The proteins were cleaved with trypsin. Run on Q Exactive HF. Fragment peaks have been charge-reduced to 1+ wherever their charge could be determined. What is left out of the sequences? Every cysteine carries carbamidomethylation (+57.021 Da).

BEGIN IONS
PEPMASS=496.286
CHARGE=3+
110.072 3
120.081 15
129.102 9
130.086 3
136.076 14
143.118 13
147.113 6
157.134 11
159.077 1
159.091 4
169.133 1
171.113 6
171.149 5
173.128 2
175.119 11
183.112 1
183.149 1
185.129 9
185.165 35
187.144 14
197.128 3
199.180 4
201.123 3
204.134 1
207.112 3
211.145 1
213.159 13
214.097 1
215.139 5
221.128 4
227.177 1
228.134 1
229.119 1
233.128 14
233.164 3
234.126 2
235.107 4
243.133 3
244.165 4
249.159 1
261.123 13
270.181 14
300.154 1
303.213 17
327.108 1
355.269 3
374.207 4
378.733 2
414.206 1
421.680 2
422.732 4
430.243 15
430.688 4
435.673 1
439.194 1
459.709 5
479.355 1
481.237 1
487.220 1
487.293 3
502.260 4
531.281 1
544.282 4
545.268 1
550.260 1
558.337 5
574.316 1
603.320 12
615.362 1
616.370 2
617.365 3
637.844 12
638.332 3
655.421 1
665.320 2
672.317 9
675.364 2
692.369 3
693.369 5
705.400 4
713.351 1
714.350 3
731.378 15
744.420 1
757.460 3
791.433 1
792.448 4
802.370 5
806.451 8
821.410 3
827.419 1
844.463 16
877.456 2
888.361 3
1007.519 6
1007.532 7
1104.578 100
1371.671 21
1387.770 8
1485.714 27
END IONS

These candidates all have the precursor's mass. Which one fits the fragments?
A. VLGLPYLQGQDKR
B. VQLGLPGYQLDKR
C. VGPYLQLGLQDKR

A, sequence VLGLPYLQGQDKR.

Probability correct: 0.99
Peak annotations:
y_1 +R: 175.119
y_2 +K: 303.213
y_5 +GQD: 603.320
y_6 +Q: 731.378
y_7 +L: 844.463
y_7^2+: 422.732
y_8 +Y: 1007.532
y_9 +P: 1104.578
y_11^2+ +GL: 637.844
y_12 +L: 1387.770
b_2 +VL: 213.159
b_3 +G: 270.181
y_6-17: 714.350
y_9-17^2+: 544.282
a_2: 185.165
internal LG-28: 143.118
internal LG: 171.113
internal LP-28: 183.149
internal LP: 211.145
internal PY-28: 233.128
internal PY: 261.123
internal LPY: 374.207
internal LPYL: 487.293
Y immonium: 136.076